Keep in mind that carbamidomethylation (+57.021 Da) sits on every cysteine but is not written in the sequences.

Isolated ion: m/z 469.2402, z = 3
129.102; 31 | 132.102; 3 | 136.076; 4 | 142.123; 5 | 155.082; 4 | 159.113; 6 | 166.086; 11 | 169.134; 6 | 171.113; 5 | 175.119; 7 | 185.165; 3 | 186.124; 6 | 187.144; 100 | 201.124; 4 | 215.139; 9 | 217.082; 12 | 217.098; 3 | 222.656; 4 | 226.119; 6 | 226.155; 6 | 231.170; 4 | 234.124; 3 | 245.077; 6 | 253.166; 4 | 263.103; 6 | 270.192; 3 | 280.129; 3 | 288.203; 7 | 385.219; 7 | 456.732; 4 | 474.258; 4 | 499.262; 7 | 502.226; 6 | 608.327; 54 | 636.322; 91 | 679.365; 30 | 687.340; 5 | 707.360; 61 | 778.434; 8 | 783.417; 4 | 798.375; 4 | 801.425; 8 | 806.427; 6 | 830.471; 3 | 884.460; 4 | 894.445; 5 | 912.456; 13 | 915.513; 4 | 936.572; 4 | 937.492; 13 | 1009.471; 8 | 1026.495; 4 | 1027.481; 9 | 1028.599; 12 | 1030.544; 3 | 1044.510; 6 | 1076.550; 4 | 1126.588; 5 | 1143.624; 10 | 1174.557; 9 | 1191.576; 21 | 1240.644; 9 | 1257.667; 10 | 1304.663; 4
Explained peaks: 166.086: y1; 187.144: a2; 215.139: b2; 263.103: y2-17; 280.129: y2; 474.258: y8^2+; 502.226: int(DETR); 1076.550: y9; 1126.588: b10; 1174.557: y10-17; 1191.576: y10; 1304.663: y11
Likeliest peptide: TIDETRKGPQNF - 0.99
Mods: none
Formula: C60H96N18O21
Calculated mass: 1404.6997 Da
Backbone bonds with an ion: 6 of 11
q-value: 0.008
Species: Caenorhabditis elegans
Measured neutral mass: 1404.699 Da

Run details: The sample is from Caenorhabditis elegans. The sample: strain: syp-4::ha(ie29); gfp::cosa-1(meIs8); genotype: HA-tagged SYP-4, GFP-tagged COSA-1; material: meiotic nuclei from germline; time: young adult (48 hours after L1); medium: peptone-enriched nematode growth medium with E. coli OP50; treatment: bait: anti-HA antibody (SYP-4::HA); extract: anti-HA immunoprecipitation, in-gel digestion. Proteins were cut into peptides with chymotrypsin.